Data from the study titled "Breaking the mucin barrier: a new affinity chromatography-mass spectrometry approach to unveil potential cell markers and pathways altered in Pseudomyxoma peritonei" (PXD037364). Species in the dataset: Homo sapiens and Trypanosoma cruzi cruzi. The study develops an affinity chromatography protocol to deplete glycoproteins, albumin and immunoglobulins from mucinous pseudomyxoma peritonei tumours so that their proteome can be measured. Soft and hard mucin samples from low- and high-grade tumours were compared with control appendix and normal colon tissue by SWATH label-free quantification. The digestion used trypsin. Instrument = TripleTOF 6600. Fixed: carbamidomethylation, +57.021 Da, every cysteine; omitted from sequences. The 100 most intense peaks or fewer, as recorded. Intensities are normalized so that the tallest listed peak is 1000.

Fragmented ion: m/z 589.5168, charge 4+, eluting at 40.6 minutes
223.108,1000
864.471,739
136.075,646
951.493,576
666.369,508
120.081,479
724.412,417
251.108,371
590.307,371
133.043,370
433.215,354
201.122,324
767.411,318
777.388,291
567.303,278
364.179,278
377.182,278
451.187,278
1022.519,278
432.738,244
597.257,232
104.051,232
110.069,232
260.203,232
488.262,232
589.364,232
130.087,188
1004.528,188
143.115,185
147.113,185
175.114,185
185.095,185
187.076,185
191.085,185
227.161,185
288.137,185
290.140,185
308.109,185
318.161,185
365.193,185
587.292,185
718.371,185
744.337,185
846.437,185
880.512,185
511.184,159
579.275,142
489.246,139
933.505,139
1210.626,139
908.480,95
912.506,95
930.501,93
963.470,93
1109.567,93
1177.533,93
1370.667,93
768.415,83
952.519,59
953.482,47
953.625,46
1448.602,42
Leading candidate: SYLSMVGSCCTSASPTVCFLK [0.99]
Elemental formula: C99H159N25O33S4 | Mass error: -1.4 ppm | Species: Homo sapiens | Precursor neutral mass: 2354.038 Da | Stretches of unproven order: S1-Y2, L3-C9, C18-F19
Fragment matches: 223.108 a2, 864.471 y7, 136.075 Imm-Y, 951.493 y8, 666.369 y5, 120.081 Imm-F, 251.108 b2, 133.043 Imm-C(cam), 433.215 b4-18, 767.411 y6, 567.303 y4, 1022.519 y9, 432.738 y7^2+, 104.051 Imm-M, 260.203 y2, 130.087 y1-17, 1004.528 y9-18, 147.113 y1, 185.095 int SP, 288.137 int MVG, 308.109 int CF, 933.505 y8-18, 1210.626 y11, 1109.567 y10, 1370.667 y12, 768.415 y6 M+1